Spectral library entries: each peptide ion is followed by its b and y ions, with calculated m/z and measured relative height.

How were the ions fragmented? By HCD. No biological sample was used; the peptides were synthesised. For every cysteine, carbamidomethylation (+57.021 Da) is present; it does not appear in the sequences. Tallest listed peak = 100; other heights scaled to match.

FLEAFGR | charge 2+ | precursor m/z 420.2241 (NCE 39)
175.119; 35 "y1+"
232.140; 17 "y2+"
261.160; 11 "b2+"
379.209; 20 "y3+"
390.202; 1 "b3+"
450.246; 68 "y4+"
461.239; 1 "b4+"
579.289; 100 "y5+"
692.373; 25 "y6+"

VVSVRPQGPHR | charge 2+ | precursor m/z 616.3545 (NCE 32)
175.119; 100 "y1+"
199.144; 22 "b2+"
286.176; 9 "b3+"
473.770; 12 "y8++"
517.286; 10 "y9++"
529.299; 8 "b10++"
541.346; 28 "b5+"
691.363; 74 "y6+"
1057.590; 71 "b10+"

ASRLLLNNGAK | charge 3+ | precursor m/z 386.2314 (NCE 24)
147.113; 76 "y1+"
218.150; 8 "y2+"
271.176; 8 "b5++"
275.171; 18 "y3+"
308.674; 9 "y6++"
315.178; 4 "b3+"
327.719; 5 "b6++"
389.214; 26 "y4+"
428.262; 20 "b4+"
499.809; 9 "y9++"
503.257; 88 "y5+"
541.346; 100 "b5+"
543.325; 47 "y10++"
616.341; 52 "y6+"
654.430; 21 "b6+"
768.473; 8 "b7+"

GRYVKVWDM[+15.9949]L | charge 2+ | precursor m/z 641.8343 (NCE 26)
214.130; 14 "b2+"
279.137; 81 "y2+"
394.164; 34 "y3+"
476.262; 30 "b4+"
502.769; 84 "b8++"
576.287; 59 "b9++"
580.244; 64 "y4+"
604.357; 61 "b5+"
679.312; 22 "y5+"
703.425; 100 "b6+"
807.407; 19 "y6+"
889.504; 82 "b7+"
1004.531; 87 "b8+"

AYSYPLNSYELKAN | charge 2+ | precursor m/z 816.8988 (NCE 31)
133.061; 8 "y1+"
204.098; 10 "y2+"
235.108; 73 "b2+"
322.140; 80 "b3+"
332.193; 31 "y3+"
445.277; 17 "y4+"
485.203; 1 "b4+"
526.275; 2 "y9++"
574.320; 13 "y5+"
574.801; 62 "y10++"
582.256; 1 "b5+"
656.333; 16 "y11++"
737.383; 12 "y6+"
781.380; 1 "y13++"
809.383; 1 "b7+"
824.415; 16 "y7+"
938.458; 25 "y8+"
1051.542; 11 "y9+"
1148.595; 100 "y10+"
1311.658; 7 "y11+"
1398.690; 11 "y12+"

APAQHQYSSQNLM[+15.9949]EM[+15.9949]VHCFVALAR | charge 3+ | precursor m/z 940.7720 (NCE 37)
169.097; 40 "b2+"
175.119; 77 "y1+"
240.134; 15 "b3+"
246.156; 14 "y2+"
430.277; 21 "y4+"
487.255; 17 "y8++"
505.252; 35 "b5+"
529.346; 32 "y5+"
633.310; 20 "b6+"
676.414; 47 "y6+"
796.374; 12 "b7+"
836.445; 86 "y7+"
973.504; 100 "y8+"
1072.572; 40 "y9+"

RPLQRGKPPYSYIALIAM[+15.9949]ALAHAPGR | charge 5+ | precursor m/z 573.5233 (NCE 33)
175.119; 21 "y1+"
232.140; 12 "y2+"
329.193; 60 "y3+"
344.214; 9 "b9+++"
396.727; 11 "y8++"
400.230; 22 "y4+"
470.245; 26 "y9++"
474.275; 26 "y14+++"
481.933; 29 "b12+++"
505.764; 72 "y10++"
519.628; 16 "b13+++"
537.289; 40 "y5+"
543.307; 14 "b14+++"
562.306; 66 "y11++"
597.349; 16 "b10++"
608.326; 51 "y6+"
618.848; 35 "y12++"
640.865; 36 "b11++"
654.366; 62 "y13++"
710.908; 25 "y14++"
721.410; 28 "y7+"
722.396; 100 "b12++"
778.938; 26 "b13++"
792.440; 19 "y15++"
792.448; 19 "y8+"
814.457; 42 "b14++"
870.999; 16 "b15++"
1010.520; 14 "y10+"